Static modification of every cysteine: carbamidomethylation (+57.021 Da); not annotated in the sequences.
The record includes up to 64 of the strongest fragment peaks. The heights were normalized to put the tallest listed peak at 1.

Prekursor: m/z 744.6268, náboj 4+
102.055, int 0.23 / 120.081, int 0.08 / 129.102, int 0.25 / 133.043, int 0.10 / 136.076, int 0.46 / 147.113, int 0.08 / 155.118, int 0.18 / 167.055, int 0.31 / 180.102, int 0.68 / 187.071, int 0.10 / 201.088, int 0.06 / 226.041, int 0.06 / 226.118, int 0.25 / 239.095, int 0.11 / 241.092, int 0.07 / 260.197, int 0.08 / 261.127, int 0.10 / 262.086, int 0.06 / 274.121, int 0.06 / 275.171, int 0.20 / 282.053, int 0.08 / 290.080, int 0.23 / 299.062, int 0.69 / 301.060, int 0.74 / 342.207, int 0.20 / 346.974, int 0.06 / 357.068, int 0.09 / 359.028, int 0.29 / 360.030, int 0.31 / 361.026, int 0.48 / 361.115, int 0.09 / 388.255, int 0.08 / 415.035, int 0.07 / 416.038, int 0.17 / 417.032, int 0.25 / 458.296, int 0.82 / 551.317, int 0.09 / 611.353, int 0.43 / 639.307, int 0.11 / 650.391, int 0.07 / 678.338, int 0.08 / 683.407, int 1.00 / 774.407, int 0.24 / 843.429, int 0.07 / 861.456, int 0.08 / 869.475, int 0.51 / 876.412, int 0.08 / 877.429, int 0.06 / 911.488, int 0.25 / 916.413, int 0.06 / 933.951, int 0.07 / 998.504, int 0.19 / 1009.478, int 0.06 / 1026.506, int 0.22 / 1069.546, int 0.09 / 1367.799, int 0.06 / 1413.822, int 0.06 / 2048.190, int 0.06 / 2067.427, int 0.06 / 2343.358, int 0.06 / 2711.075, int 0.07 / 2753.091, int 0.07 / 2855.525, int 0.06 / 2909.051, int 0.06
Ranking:
* KPQSAVYSTGSNGILLCEAEGEPQPTIK selected as M+1, probability 90%
Elemental formula: C128H208N34O45S | Cleavages seen: 11 of 27 | Neutral mass: 2974.478 Da (M+1 peak) | Order not fixed by the main ion series: K1-V6, T9-G13, I14-E18, G21-E22, P23-Q24, P25-T26
Identified fragments:
102.055  imm E
129.102  y1-H2O
133.043  imm C(cam)
136.076  imm Y
147.113  y1
260.197  y2
342.207  y6²⁺
361.115  internal CEA
458.296  y4
611.353  b6
639.307  b13²⁺
683.407  y6
774.407  b7
843.429  b8-H2O
861.456  b8
869.475  y8
998.504  y9
1069.546  y10

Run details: The specimen is from Homo sapiens. Label-free quantitative proteomics of cerebrospinal fluid from patients with neuronopathic (type 3) Gaucher disease compared with age-matched controls, to find markers of brain pathology. Each subject's CSF was injected in technical triplicate. Recorded for this sample: material: cerebrospinal fluid; method: label-free nanoLC-MS/MS, Q Exactive DDA Top12. These are HCD spectra.